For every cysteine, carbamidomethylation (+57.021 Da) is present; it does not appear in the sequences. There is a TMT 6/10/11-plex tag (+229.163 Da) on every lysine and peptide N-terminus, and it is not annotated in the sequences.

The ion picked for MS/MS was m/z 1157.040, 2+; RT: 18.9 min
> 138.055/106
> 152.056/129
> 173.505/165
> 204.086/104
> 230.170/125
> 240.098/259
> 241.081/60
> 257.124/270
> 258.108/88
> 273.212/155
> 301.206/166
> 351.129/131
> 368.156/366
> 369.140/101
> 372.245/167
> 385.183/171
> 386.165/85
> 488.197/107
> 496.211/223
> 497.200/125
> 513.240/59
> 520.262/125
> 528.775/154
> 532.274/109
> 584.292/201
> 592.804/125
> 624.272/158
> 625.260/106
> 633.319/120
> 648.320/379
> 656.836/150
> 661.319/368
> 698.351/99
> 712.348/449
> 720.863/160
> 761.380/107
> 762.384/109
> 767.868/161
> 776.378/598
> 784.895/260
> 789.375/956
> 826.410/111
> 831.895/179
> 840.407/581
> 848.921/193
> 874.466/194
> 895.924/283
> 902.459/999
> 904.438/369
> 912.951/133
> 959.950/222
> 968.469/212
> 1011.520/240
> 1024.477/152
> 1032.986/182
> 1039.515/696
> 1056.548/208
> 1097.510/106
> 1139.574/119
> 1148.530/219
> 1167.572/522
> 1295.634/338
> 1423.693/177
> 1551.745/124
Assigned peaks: b1 +A 301.206 | b2 +A 372.245 | b3 +C 532.274 | b4 +E 661.319 | b5 +Q 789.375 | b6 +L 902.459 | b7 +H 1039.515 | b8 +Q 1167.572 | b8^2 584.292 | b9 +Q 1295.634 | b9^2 648.320 | b10 +Q 1423.693 | b10^2 712.348 | b11 +Q 1551.745 | b11^2 776.378 | b12^2 +Q 840.407 | b13^2 +Q 904.438 | b14^2 +Q 968.469 | b15^2 +E 1032.986 | b16^2 +E 1097.510 | y4-H2O 488.197 | b11-NH3^2 767.868 | b12-NH3^2 831.895 | b13-NH3^2 895.924 | b14-NH3^2 959.950 | b15-NH3^2 1024.477 | a1 273.212 | a4 633.319 | a5 761.380 | a6 874.466 | a7 1011.520 | a8 1139.574 | parent-NH3^2 1148.530 | int(EQ-H2O) 240.098 | int(QQ) 257.124 | int(EQ) 258.108 | int(QQE-H2O) 368.156 | int(QQQ) 385.183 | int(QQE) 386.165 | int(QQQQ) 513.240 | tag ion 230.170
Possible sequences:
1) AACEQLHQQQQQQQEET, 99%
Mods: only the fixed ones | Elemental formula: C90[13C]4H150N29[15N]O36S | Calculated monoisotopic mass: 2312.0654 Da | Explained intensity: 78% | Protein: Transcriptional activator protein Pur-alpha (PURA, Q00577) | Location: 290-306 | Protein's organism: Homo sapiens | Measured neutral mass: 2312.065 Da | Termini: one end was not made by the enzyme

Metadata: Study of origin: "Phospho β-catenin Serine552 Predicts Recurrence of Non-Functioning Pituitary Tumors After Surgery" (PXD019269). This one is from Homo sapiens. Sample conditions: material: pituitary tumour tissue; clinical group: non-functioning pituitary tumour; extract: TiO2 phosphopeptide enrichment; tmt channels: non-invasive/non-recurrent (126), invasive (127, 129), recurrent (130); fraction: bRPLC fraction 5. The digest was prepared with trypsin. Which instrument and fragmentation? LTQ Orbitrap and HCD.